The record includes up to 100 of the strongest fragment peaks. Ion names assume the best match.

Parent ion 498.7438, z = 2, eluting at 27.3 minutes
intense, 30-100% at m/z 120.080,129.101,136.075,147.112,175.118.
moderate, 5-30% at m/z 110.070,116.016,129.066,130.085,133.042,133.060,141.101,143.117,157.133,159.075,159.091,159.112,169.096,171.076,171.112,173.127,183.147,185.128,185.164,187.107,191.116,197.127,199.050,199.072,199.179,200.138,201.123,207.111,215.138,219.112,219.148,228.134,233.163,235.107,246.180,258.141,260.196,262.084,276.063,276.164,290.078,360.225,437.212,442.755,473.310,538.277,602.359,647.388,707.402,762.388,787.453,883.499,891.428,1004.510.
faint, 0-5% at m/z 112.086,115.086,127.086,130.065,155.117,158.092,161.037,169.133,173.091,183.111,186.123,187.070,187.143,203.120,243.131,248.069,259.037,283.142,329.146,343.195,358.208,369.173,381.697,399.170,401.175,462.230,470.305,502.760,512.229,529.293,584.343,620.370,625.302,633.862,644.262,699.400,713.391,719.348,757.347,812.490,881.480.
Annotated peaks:
147.112 y1+
246.180 y2+
360.225 y3+
473.310 y4+
620.370 y5+
707.402 y6+
290.078 b2+
129.101 y1-H2O+
130.085 y1-NH3+
343.195 y3-NH3+
133.042 a1+
262.084 a2+
462.230 internal-SFLN
120.080 immonium F
Match: C(cam)ESFLNVK
Estimated confidence: 99%
Modified residues: carbamidomethylation on C1
Error: -1.6 ppm
Explained intensity: 34%
Bonds covered: 6 of 7
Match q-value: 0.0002
Measured neutral mass: 995.473 Da

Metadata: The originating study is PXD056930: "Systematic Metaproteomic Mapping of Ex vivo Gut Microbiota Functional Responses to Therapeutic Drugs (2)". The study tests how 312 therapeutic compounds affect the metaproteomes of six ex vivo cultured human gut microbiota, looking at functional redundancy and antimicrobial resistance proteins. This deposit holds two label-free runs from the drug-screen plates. Recorded for this sample: organism: human gut metagenome; material: feces (ex vivo cultured gut microbiota). Digest: trypsin. Precursors were fragmented using HCD; instrument: Orbitrap Exploris 480.